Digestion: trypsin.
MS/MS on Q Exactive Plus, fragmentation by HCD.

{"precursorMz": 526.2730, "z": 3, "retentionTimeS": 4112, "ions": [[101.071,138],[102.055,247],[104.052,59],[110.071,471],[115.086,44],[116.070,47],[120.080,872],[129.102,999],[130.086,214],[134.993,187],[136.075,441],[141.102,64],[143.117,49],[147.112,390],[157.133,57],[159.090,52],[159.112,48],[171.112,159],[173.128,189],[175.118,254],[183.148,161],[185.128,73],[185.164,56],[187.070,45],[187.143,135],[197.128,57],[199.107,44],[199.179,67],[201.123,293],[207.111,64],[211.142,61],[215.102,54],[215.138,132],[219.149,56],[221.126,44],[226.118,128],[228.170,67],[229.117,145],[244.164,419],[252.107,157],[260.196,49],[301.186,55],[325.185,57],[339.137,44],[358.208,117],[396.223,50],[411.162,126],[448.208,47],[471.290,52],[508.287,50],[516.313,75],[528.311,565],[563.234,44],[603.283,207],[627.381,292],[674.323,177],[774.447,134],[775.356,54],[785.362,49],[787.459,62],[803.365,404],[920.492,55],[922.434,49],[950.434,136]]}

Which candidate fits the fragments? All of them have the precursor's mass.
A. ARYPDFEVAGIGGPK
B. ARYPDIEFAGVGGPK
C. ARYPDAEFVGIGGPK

Chosen: C (ARYPDAEFVGIGGPK). Matched b and y fragment ions: 7 for A, 5 for B and 12 for C.

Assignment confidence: near certain
Ions assigned: 129.102 is y1-H2O, 120.080 is imm(F), 528.311 is y6, 136.075 is imm(Y), 244.164 is y2, 803.365 is b7, 147.112 is y1, 627.381 is y7, 102.055 is imm(E), 130.086 is y1-NH3, 603.283 is b5, 674.323 is b6, 171.112 is internal-GI, 950.434 is b8, 774.447 is y8, 358.208 is y4, 325.185 is internal-IGGP, 301.186 is y3, 471.290 is y5, 785.362 is b7-H2O, 922.434 is a8, 143.117 is internal-GI-CO, 187.070 is internal-DA